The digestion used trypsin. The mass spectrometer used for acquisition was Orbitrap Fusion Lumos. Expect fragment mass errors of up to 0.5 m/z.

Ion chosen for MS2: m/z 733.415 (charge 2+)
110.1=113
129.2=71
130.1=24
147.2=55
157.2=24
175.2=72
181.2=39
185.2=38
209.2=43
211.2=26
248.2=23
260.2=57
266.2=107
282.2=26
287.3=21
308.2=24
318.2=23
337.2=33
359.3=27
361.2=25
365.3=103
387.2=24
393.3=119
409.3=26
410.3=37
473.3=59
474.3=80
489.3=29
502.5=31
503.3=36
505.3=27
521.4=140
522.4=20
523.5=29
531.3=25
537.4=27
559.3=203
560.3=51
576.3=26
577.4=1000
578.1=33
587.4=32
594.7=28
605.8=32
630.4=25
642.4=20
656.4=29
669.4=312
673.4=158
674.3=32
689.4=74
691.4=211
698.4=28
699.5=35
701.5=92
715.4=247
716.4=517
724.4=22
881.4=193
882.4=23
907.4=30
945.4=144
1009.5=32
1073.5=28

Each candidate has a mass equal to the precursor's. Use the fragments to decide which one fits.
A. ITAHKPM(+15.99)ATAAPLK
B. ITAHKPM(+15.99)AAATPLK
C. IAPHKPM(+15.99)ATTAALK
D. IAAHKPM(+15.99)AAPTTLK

D fits best.

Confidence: near certain
Identified fragments:
- 147.2: y1
- 260.2: y2
- 361.2: y3
- 559.3: y5
- 630.4: y6
- 701.5: y7
- 945.4: y9
- 473.3: y9++
- 537.4: y10++
- 185.2: b2
- 393.3: b4
- 521.4: b5
- 129.2: y1-H2O
- 503.3: b5-H2O
- 157.2: a2
- 365.3: a4
- 724.4: precursor-H2O++
- 110.1: Imm-H
- 522.4: b5 isotope
- 560.3: y5 isotope